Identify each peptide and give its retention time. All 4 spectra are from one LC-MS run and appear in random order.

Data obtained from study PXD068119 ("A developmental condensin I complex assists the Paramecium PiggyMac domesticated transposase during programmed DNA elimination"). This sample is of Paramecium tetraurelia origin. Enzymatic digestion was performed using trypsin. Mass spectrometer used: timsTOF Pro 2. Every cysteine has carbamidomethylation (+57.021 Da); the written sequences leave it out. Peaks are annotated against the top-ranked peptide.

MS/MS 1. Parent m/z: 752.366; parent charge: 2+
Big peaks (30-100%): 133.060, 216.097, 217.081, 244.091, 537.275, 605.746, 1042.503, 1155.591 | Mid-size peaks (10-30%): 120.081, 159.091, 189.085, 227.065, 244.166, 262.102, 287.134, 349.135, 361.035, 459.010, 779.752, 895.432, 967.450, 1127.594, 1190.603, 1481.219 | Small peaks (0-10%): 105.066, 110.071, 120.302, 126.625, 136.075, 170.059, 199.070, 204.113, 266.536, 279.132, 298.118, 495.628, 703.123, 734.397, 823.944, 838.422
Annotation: 133.06 -> y_1 +N, 262.10 -> y_2 +E, 349.14 -> y_3 +S, 967.45 -> y_9, 216.10 -> b_2 +SQ, 287.13 -> b_3 +A, 537.28 -> b_5 +IH, 838.42 -> b_8 +PGF, 895.43 -> b_9 +G, 1042.50 -> b_10 +F, 1155.59 -> b_11 +L, 244.09 -> y_2-H2O, 199.07 -> b_2-NH3, 1127.59 -> a_11, 189.09 -> internal-SE-CO, 217.08 -> internal-SE, 110.07 -> imm. H, 120.08 -> imm. F
Best candidate: SQAIHPGFGFLSEN
Reliability: 99%
RT (min): 63.6

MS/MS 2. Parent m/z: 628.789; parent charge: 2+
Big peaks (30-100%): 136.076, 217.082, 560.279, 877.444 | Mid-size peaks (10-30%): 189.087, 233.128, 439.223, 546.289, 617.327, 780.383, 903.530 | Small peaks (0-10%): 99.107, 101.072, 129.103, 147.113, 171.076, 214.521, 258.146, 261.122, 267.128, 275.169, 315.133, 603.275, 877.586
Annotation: 147.11 -> y_1 +K, 275.17 -> y_2 +Q, 546.29 -> y_5 +GVD, 617.33 -> y_6 +A, 780.38 -> y_7 +Y, 877.44 -> y_8 +P, 439.22 -> y_8^2+, 217.08 -> b_2 +SE, 129.10 -> y_1-H2O, 258.15 -> y_2-NH3, 189.09 -> a_2, 233.13 -> internal-YP-CO, 261.12 -> internal-YP, 603.28 -> internal-PYAGVD, 101.07 -> imm. Q, 136.08 -> imm. Y
Best candidate: SEYPYAGVDQK
Reliability: 90%
RT (min): 29.9

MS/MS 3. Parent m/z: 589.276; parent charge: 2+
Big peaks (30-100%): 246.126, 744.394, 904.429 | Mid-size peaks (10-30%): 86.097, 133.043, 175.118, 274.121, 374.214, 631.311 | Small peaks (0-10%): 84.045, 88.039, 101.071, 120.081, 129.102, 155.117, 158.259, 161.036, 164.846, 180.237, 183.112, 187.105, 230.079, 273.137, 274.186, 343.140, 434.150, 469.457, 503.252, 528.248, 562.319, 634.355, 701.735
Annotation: 175.12 -> y_1 +R, 374.21 -> y_3 +AQ, 503.25 -> y_4 +E, 631.31 -> y_5 +Q, 744.39 -> y_6 +L, 904.43 -> y_7 +C, 274.12 -> b_2 +CI, 434.15 -> b_3 +C, 133.04 -> a_1, 246.13 -> a_2, 84.05 -> imm. E-H2O, 86.10 -> imm. L/I, 101.07 -> imm. Q
Best candidate: CICLQEAQR
Reliability: 99%
RT (min): 25.9

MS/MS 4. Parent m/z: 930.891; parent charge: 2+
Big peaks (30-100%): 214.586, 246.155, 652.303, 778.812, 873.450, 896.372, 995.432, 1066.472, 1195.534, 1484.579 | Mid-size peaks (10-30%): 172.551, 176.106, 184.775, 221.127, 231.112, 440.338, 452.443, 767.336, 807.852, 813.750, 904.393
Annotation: 246.16 -> y_2 +AR, 652.30 -> y_5 +YQD, 767.34 -> y_6 +D, 896.37 -> y_7 +Q(+0.98), 995.43 -> y_8 +V, 1066.47 -> y_9 +A, 1195.53 -> y_10 +E, 1484.58 -> y_12 +CE, 231.11 -> b_2-H2O, 221.13 -> a_2
Best candidate: FTQCEEAVQ(+0.98)DYQDAR
Reliability: 99%
RT (min): 40.4